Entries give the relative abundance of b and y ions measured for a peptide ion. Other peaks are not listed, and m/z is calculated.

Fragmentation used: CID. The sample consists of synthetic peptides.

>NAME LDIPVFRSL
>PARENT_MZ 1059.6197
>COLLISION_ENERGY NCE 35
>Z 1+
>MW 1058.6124
  342.202; 1 "b3"
  375.235; 1 "y3"
  439.255; 1 "b4"
  522.303; 1 "y4"
  538.324; 1 "b5"
  621.372; 1 "y5"
  685.392; 1 "b6"
  718.425; 5 "y6"
  831.509; 100 "y7"
  841.493; 2 "b7"
  928.525; 1 "b8"
  946.536; 3 "y8"

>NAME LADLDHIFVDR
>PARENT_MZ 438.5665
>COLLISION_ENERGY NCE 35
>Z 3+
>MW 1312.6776
  175.119; 1 "y1"
  185.128; 10 "b2"
  195.111; 1 "y3++"
  268.645; 1 "y4++"
  290.146; 1 "y2"
  300.155; 2 "b3"
  325.187; 1 "y5++"
  333.166; 1 "b6++"
  389.214; 3 "y3"
  389.708; 3 "b7++"
  393.716; 2 "y6++"
  413.239; 1 "b4"
  451.230; 5 "y7++"
  463.243; 1 "b8++"
  507.772; 6 "y8++"
  512.777; 1 "b9++"
  528.266; 1 "b5"
  536.283; 6 "y4"
  565.285; 100 "y9++"
  570.290; 1 "b10++"
  600.804; 32 "y10++"
  649.367; 2 "y5"
  665.325; 2 "b6"
  778.409; 1 "b7"
  786.426; 1 "y6"
  901.453; 1 "y7"
  925.478; 1 "b8"
  1014.537; 1 "y8"

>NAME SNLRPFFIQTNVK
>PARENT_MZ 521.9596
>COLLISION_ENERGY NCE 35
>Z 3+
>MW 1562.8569
  147.113; 1 "y1"
  202.082; 6 "b2"
  231.140; 1 "y4++"
  236.137; 1 "b4++"
  246.181; 1 "y2"
  284.664; 1 "b5++"
  295.169; 4 "y5++"
  315.166; 2 "b3"
  351.711; 18 "y6++"
  358.198; 2 "b6++"
  360.224; 3 "y3"
  425.245; 9 "y7++"
  431.732; 35 "b7++"
  461.272; 27 "y4"
  471.267; 5 "b4"
  488.274; 100 "b8++"
  498.779; 1 "y8++"
  547.306; 4 "y9++"
  552.303; 24 "b9++"
  568.320; 1 "b5"
  589.330; 68 "y5"
  602.827; 7 "b10++"
  625.356; 19 "y10++"
  659.849; 2 "b11++"
  681.898; 51 "y11++"
  702.414; 19 "y6"
  709.383; 8 "b12++"
  715.389; 7 "b6"
  738.920; 2 "y12++"
  849.483; 3 "y7"
  862.457; 23 "b7"
  975.541; 4 "b8"
  996.551; 1 "y8"
  1093.604; 1 "y9"
  1103.600; 1 "b9"
  1204.647; 1 "b10"

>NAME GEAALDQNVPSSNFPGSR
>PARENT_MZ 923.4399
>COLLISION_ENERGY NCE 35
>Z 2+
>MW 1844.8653
  258.108; 1 "b3"
  319.172; 1 "y3"
  329.146; 1 "b4"
  416.225; 15 "y4"
  442.230; 1 "b5"
  474.730; 1 "y9++"
  524.265; 1 "y10++"
  557.257; 2 "b6"
  563.294; 5 "y5"
  581.286; 1 "y11++"
  645.315; 1 "y12++"
  677.337; 3 "y6"
  685.315; 2 "b7"
  702.829; 1 "y13++"
  759.371; 1 "y14++"
  764.369; 3 "y7"
  794.889; 1 "y15++"
  799.358; 2 "b8"
  830.408; 2 "y16++"
  851.401; 2 "y8"
  898.427; 40 "b9"
  948.453; 100 "y9"
  995.479; 1 "b10"
  1047.522; 7 "y10"
  1082.511; 1 "b11"
  1161.565; 5 "y11"
  1169.543; 1 "b12"
  1283.586; 3 "b13"
  1289.623; 5 "y12"
  1404.650; 6 "y13"
  1430.655; 11 "b14"
  1517.734; 1 "y14"
  1527.707; 1 "b15"
  1584.729; 1 "b16"
  1588.771; 1 "y15"
  1659.808; 1 "y16"
  1671.761; 1 "b17"

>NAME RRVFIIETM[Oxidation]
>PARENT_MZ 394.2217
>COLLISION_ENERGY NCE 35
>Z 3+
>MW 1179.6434
  157.108; 1 "b2++"
  166.053; 17 "y1"
  206.643; 1 "b3++"
  267.101; 13 "y2"
  280.177; 1 "b4++"
  313.210; 1 "b2"
  336.719; 5 "b5++"
  396.144; 1 "y3"
  412.278; 1 "b3"
  457.782; 64 "b7++"
  508.306; 100 "b8++"
  512.778; 1 "y8++"
  559.346; 1 "b4"
  622.312; 1 "y5"
  672.430; 1 "b5"
  769.380; 1 "y6"
  785.514; 1 "b6"

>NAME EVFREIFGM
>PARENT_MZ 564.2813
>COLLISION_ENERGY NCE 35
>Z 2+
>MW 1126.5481
  207.080; 65 "y2"
  229.118; 6 "b2"
  331.169; 1 "b5++"
  354.148; 100 "y3"
  376.187; 2 "b3"
  450.226; 3 "y7++"
  461.245; 7 "b7++"
  467.232; 6 "y4"
  489.756; 12 "b8++"
  532.288; 10 "b4"
  596.275; 4 "y5"
  661.330; 4 "b5"
  752.376; 11 "y6"
  774.414; 78 "b6"
  899.444; 29 "y7"
  921.483; 70 "b7"
  978.504; 22 "b8"
  998.513; 1 "y8"

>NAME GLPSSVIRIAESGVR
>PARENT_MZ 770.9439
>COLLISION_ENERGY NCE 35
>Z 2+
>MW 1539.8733
  268.166; 1 "b3"
  274.187; 1 "y2"
  331.209; 3 "y3"
  355.198; 2 "b4"
  366.206; 1 "y7++"
  405.745; 1 "b8++"
  418.241; 76 "y4"
  442.230; 1 "b5"
  444.257; 2 "y8++"
  462.287; 1 "b9++"
  541.298; 4 "b6"
  547.283; 9 "y5"
  550.333; 5 "y10++"
  562.327; 1 "b11++"
  593.849; 6 "y11++"
  618.321; 23 "y6"
  634.354; 1 "b13++"
  637.365; 4 "y12++"
  654.382; 5 "b7"
  683.888; 4 "b14++"
  685.891; 40 "y13++"
  731.405; 34 "y7"
  742.433; 15 "y14++"
  810.483; 12 "b8"
  887.506; 2 "y8"
  923.567; 7 "b9"
  994.604; 11 "b10"
  1000.590; 2 "y9"
  1099.658; 2 "y10"
  1123.647; 100 "b11"
  1186.690; 1 "y11"
  1210.679; 3 "b12"
  1267.700; 7 "b13"
  1273.722; 1 "y12"
  1366.769; 30 "b14"
  1370.775; 1 "y13"

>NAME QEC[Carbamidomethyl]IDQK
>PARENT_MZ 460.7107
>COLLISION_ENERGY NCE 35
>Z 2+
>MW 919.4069
  147.113; 14 "y1"
  252.145; 2 "y4++"
  258.108; 27 "b2"
  275.171; 38 "y2"
  332.160; 21 "y5++"
  390.198; 100 "y3"
  418.139; 15 "b3"
  503.282; 23 "y4"
  531.223; 9 "b4"
  646.250; 34 "b5"
  663.313; 15 "y5"
  774.309; 3 "b6"
  792.356; 1 "y6"

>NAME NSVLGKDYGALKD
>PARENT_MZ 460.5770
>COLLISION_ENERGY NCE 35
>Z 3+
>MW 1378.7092
  134.045; 2 "y1"
  188.116; 1 "y3++"
  202.082; 11 "b2"
  223.634; 1 "y4++"
  252.145; 4 "y5++"
  262.140; 10 "y2"
  300.179; 4 "b6++"
  301.151; 27 "b3"
  333.676; 6 "y6++"
  357.693; 2 "b7++"
  375.224; 19 "y3"
  391.190; 5 "y7++"
  414.235; 15 "b4"
  439.224; 10 "b8++"
  446.261; 29 "y4"
  455.237; 5 "y8++"
  483.748; 41 "y9++"
  503.254; 25 "b10++"
  503.282; 25 "y5"
  540.290; 100 "y10++"
  589.824; 69 "y11++"
  599.351; 2 "b6"
  623.843; 17 "b12++"
  633.340; 7 "y12++"
  666.346; 3 "y6"
  714.378; 3 "b7"
  781.373; 2 "y7"
  877.441; 2 "b8"
  909.468; 1 "y8"
  934.463; 1 "b9"
  966.489; 1 "y9"
  1005.500; 1 "b10"
  1118.584; 1 "b11"

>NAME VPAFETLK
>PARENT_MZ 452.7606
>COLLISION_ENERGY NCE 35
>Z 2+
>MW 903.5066
  147.113; 1 "y1"
  197.128; 4 "b2"
  260.197; 1 "y2"
  268.166; 1 "b3"
  319.181; 1 "y5++"
  354.700; 1 "y6++"
  361.245; 1 "y3"
  403.226; 100 "y7++"
  415.234; 1 "b4"
  490.287; 2 "y4"
  544.277; 1 "b5"
  637.356; 4 "y5"
  645.324; 1 "b6"
  708.393; 20 "y6"
  758.408; 1 "b7"
  805.445; 11 "y7"

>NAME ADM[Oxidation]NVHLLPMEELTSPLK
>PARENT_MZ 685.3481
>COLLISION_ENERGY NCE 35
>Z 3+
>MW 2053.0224
  260.197; 5 "y2"
  329.710; 3 "y6++"
  334.107; 3 "b3"
  342.642; 4 "b6++"
  357.250; 17 "y3"
  394.232; 16 "y7++"
  399.184; 7 "b7++"
  444.282; 64 "y4"
  448.150; 7 "b4"
  455.726; 30 "b8++"
  458.753; 4 "y8++"
  504.253; 12 "b9++"
  524.273; 6 "y9++"
  545.329; 56 "y5"
  547.218; 7 "b5"
  569.773; 17 "b10++"
  572.800; 96 "y10++"
  629.342; 7 "y11++"
  634.294; 32 "b11++"
  658.413; 54 "y6"
  698.815; 43 "b12++"
  754.413; 12 "y13++"
  755.357; 56 "b13++"
  787.456; 28 "y7"
  797.361; 26 "b7"
  805.881; 81 "b14++"
  849.397; 17 "b15++"
  897.924; 14 "b16++"
  910.445; 91 "b8"
  916.499; 35 "y8"
  934.486; 100 "y16++"
  954.466; 14 "b17++"
  1007.498; 1 "b9"
  1047.539; 5 "y9"
  1138.538; 6 "b10"
  1144.592; 40 "y10"
  1257.676; 1 "y11"
  1267.581; 3 "b11"
  1396.624; 1 "b12"

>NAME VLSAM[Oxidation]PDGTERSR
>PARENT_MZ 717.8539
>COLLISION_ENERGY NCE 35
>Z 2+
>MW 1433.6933
  213.160; 1 "b2"
  262.151; 2 "y2"
  300.192; 1 "b3"
  353.186; 10 "y6++"
  371.229; 2 "b4"
  418.252; 8 "y3"
  459.225; 5 "y8++"
  518.264; 14 "b5"
  532.743; 2 "y9++"
  547.295; 1 "y4"
  568.262; 2 "y10++"
  587.282; 1 "b11++"
  615.317; 1 "b6"
  630.798; 1 "b12++"
  648.342; 3 "y5"
  668.320; 4 "y12++"
  705.364; 100 "y6"
  730.344; 11 "b7"
  787.365; 1 "b8"
  820.391; 1 "y7"
  888.413; 1 "b9"
  917.444; 3 "y8"
  1017.456; 2 "b10"
  1064.479; 1 "y9"
  1135.516; 1 "y10"
  1173.557; 1 "b11"
  1222.548; 1 "y11"
  1260.589; 1 "b12"

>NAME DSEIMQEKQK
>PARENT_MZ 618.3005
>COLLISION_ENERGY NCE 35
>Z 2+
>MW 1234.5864
  203.066; 3 "b2"
  275.171; 8 "y2"
  330.687; 1 "y5++"
  332.109; 22 "b3"
  396.208; 1 "y6++"
  403.266; 28 "y3"
  445.193; 23 "b4"
  452.750; 34 "y7++"
  481.218; 2 "b8++"
  517.271; 30 "y8++"
  532.309; 24 "y4"
  545.248; 14 "b9++"
  560.787; 100 "y9++"
  576.233; 15 "b5"
  660.367; 31 "y5"
  704.292; 5 "b6"
  791.408; 92 "y6"
  833.335; 18 "b7"
  904.492; 33 "y7"
  961.430; 6 "b8"
  1033.535; 6 "y8"
  1089.488; 17 "b9"